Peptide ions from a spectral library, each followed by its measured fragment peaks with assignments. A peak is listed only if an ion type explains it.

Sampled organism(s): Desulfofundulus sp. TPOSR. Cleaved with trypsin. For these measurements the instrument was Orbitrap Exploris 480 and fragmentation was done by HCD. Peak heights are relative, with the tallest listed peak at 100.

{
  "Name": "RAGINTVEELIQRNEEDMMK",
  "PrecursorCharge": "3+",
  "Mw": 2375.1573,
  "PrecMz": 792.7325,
  "mz": [102.055, 104.053, 129.103, 130.087, 147.113, 171.114, 259.096, 278.155, 347.708, 409.196, 485.750, 512.293, 524.223, 613.345, 653.266, 703.849, 740.918, 741.422, 768.358, 786.733, 787.059, 797.941, 841.458, 862.462, 926.987, 970.501, 984.497, 1050.025, 1083.580, 1102.036, 1115.544, 1180.520],
  "intensity": [4, 25, 24, 14, 33, 3, 2, 20, 3, 19, 3, 3, 5, 4, 3, 6, 3, 4, 2, 7, 20, 4, 6, 7, 9, 12, 100, 45, 6, 19, 35, 3],
  "label": ["Imm-E", "Imm-M", "y1-H2O", "y1-NH3", "y1", "int GI", "int EE", "y2", "b7-H2O^2", "y3", "b9^2", "b5", "y4", "b6", "y5", "y11^2", "b13^2", "b13^2 isotope", "y12^2", "p-H2O^3", "p-NH3^3", "b14^2", "b8", "b15^2", "b16^2", "b9", "b17^2", "b18^2", "b10", "y19-NH3^2", "b19^2", "y9"]
}
Assignment confidence: very high

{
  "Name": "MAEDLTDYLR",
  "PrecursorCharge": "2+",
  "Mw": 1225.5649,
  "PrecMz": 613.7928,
  "mz": [102.056, 104.053, 136.077, 175.091, 175.120, 201.088, 203.085, 215.140, 245.078, 249.162, 277.156, 332.129, 334.174, 447.161, 451.270, 566.295, 667.343, 780.431, 895.459, 1006.483, 1024.499, 1095.539],
  "intensity": [17, 62, 39, 82, 33, 18, 65, 8, 9, 20, 13, 10, 14, 13, 32, 36, 96, 40, 89, 17, 100, 80],
  "label": ["Imm-E", "Imm-M", "Imm-Y", "a2", "y1", "int AE", "b2", "int LT", "int ED", "int YL-CO", "int YL", "b3", "y5^2", "b4", "y3", "y4", "y5", "y6", "y7", "y8-H2O", "y8", "y9"]
}
Assignment confidence: very high

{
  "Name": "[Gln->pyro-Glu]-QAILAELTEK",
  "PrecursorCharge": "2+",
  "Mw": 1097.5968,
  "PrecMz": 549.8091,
  "mz": [129.102, 147.114, 157.135, 183.077, 185.130, 201.088, 258.146, 268.167, 276.157, 296.161, 314.171, 377.205, 381.252, 402.232, 409.246, 415.217, 472.277, 480.284, 490.289, 601.325, 619.331, 672.361, 690.369, 785.448, 803.453],
  "intensity": [4, 7, 7, 3, 4, 4, 5, 14, 7, 15, 8, 20, 10, 2, 16, 3, 2, 5, 18, 8, 44, 3, 100, 3, 43],
  "label": ["y1-H2O", "y1", "int AI-CO", "b2", "int AI", "int AE", "y2-H2O", "a3", "y2", "b3", "int LAE", "y3", "a4", "y7^2", "b4", "int AELT", "y4-H2O", "b5", "y4", "y5-H2O", "y5", "y6-H2O", "y6", "y7-H2O", "y7"]
}
Assignment confidence: very high